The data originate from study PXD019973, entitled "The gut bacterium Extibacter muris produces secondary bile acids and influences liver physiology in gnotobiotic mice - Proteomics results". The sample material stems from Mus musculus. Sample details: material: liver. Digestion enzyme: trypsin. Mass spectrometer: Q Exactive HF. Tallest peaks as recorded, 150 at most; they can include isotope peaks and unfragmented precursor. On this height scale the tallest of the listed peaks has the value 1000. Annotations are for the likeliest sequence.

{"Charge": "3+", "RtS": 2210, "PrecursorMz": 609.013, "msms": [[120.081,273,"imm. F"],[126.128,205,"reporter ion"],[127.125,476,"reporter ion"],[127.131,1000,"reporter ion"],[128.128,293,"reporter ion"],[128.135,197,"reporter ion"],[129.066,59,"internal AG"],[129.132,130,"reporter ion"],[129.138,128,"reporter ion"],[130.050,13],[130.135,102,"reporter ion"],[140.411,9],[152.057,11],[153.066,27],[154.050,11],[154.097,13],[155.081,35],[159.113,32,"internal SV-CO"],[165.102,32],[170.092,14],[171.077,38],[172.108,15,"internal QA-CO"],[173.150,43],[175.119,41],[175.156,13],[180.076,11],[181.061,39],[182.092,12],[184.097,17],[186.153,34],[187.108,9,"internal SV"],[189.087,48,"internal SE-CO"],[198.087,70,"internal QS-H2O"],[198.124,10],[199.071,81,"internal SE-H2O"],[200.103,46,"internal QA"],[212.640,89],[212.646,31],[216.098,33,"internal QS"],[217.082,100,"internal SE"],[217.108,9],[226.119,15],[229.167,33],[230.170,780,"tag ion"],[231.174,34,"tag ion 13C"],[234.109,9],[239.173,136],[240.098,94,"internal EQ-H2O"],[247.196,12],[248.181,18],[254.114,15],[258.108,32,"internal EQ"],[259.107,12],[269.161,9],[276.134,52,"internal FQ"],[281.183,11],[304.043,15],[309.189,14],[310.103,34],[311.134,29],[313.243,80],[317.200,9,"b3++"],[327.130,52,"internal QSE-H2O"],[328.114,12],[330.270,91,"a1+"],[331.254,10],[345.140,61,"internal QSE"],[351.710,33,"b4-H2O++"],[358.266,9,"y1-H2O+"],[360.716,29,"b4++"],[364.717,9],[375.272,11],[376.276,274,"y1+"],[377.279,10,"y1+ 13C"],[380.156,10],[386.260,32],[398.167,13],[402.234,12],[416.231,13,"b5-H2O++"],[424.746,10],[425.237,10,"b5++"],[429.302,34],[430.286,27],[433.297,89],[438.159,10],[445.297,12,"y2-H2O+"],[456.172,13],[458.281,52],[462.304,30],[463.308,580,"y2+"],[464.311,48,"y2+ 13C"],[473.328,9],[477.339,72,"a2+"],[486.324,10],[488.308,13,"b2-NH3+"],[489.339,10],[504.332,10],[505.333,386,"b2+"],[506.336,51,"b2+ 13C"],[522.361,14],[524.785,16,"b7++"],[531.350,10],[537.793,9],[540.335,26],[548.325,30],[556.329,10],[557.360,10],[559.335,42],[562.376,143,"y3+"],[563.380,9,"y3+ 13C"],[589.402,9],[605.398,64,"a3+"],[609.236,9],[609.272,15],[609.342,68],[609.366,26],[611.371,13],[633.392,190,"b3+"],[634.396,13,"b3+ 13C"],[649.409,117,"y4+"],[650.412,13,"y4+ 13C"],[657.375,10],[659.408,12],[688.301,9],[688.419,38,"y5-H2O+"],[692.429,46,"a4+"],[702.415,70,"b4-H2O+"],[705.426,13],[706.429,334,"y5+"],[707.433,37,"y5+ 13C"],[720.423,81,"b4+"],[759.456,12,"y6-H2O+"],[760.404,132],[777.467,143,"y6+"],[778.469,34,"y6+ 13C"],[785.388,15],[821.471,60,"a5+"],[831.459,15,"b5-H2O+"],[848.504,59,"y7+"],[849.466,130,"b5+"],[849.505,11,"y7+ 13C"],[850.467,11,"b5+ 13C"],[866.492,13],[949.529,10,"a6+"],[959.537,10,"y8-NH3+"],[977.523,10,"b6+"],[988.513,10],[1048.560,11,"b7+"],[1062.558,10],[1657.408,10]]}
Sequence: K(tmt)FQSEQAAGSVSK(tmt)
Conf.: 98%
PTMs: a TMT 6/10/11-plex tag on K1 and a TMT 6/10/11-plex tag on K13; Chemical formula: C74[13C]8H135N19[15N]2O25; Bonds covered: 11 of 12; Protein match: Mitochondrial fission 1 protein (Fis1, Q9CQ92); Species: Mus musculus; Measured neutral mass: 1824.017 Da